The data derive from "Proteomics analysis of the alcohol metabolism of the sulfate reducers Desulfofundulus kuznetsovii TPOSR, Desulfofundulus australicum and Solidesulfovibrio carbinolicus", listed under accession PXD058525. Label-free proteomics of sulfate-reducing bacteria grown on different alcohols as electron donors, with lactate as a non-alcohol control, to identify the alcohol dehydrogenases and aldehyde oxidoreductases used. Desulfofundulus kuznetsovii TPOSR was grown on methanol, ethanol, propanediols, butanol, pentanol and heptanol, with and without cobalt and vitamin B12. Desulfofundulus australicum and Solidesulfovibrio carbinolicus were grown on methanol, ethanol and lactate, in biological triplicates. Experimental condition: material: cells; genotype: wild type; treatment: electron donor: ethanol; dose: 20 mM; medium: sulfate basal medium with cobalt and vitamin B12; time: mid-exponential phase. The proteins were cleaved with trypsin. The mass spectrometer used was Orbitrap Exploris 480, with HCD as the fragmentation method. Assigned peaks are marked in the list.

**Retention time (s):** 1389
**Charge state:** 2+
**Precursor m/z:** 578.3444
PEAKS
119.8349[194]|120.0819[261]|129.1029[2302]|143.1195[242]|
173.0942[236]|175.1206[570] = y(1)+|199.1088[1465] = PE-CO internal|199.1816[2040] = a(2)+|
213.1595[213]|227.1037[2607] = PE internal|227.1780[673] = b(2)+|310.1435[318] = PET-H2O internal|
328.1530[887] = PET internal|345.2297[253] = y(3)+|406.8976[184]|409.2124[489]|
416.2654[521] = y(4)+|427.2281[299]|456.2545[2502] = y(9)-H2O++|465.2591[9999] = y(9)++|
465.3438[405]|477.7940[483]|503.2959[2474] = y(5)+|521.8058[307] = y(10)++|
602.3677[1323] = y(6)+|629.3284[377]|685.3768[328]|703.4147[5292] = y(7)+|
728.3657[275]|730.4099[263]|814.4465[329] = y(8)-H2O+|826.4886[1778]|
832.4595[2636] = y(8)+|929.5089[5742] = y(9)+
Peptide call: LLPETVSAAVR (confident, 99%)
Modified residues: none
Calculated monoisotopic mass: 1154.6659 Da
Precursor mass error: +7.2 ppm
Matched intensity: 83%
Bonds covered: 9 of 10
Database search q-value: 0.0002
Protein: Diguanylate cyclase (C3Y92_14090, A0A4P6HQU7)
Precursor neutral mass: 1154.674 Da
Stretches of unproven order: A9-V10